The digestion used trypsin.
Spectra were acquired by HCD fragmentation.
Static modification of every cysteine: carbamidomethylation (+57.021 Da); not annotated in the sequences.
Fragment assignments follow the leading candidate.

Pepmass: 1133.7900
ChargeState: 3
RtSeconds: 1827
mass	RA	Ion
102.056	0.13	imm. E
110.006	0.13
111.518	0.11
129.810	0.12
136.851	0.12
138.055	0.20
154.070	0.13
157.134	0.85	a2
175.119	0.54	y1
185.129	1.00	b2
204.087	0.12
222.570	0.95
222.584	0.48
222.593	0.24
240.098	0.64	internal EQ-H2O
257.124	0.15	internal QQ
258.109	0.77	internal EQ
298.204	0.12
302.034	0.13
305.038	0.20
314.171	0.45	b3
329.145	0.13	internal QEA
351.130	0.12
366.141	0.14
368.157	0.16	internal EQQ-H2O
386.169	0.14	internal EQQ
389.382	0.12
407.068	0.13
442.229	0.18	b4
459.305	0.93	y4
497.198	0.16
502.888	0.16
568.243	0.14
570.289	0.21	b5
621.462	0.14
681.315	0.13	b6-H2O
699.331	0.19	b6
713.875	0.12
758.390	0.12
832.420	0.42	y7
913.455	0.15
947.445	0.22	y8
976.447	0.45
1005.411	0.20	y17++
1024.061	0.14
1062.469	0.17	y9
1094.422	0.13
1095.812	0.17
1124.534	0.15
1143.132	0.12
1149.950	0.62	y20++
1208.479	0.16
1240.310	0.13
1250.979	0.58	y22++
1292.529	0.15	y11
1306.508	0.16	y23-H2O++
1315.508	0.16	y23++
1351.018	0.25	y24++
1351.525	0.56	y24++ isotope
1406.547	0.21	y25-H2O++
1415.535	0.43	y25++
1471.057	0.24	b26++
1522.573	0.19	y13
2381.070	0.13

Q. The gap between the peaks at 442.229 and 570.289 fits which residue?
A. Taking the difference yields 128.060, in agreement with glutamine (Q), residue mass 128.059.

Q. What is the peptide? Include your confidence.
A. ALEQQEAESDSSDTEEKDDDDDDEEDVGKR (confidence 0.99)

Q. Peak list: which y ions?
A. y1, y4, y7, y8, y9, y11, y13, y17, y20, y22, y23, y24 and y25.

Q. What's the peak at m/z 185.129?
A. The signal at m/z 185.129 is annotated b2: the first 2 residues (AL), charge 1+.

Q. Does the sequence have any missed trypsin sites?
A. n = 2; after K17 and K29.